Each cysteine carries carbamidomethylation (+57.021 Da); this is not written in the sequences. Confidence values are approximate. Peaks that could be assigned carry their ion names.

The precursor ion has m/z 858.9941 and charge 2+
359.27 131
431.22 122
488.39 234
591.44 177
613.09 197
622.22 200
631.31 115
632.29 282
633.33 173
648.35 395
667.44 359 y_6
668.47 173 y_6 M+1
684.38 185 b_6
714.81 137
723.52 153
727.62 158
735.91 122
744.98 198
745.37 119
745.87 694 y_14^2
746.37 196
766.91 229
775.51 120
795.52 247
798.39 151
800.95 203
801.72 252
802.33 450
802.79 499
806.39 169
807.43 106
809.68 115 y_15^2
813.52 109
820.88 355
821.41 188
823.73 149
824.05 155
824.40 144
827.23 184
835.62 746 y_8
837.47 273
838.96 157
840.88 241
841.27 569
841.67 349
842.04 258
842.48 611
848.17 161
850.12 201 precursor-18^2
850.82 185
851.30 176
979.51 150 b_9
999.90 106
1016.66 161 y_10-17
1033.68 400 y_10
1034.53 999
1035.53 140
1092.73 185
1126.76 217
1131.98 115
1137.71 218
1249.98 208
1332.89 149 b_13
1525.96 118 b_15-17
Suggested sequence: VKLQSQPTPAPGQLPR (99%)
Mods: none
Chemical formula: C76H129N23O22
Theoretical neutral mass: 1715.9683 Da
Precursor mass error: +3.1 ppm
Cleavages seen: 7 of 15
Observed mass: 1715.974 Da
Order not fixed by the main ion series: L3-Q6, P7-T8, P11-Q13, L14-R16

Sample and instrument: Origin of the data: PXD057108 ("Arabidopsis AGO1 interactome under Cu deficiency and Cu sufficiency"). The sample was sourced from Arabidopsis thaliana. Experimental condition: strain: Col-0; material: seedlings; time: 12 days growth; extract: Strep-Tactin affinity purification of TST-AGO1 complexes. The protease here was trypsin. Instrument: Orbitrap Fusion, CID. Fragments were measured at unit resolution, so match them within 0.5 m/z.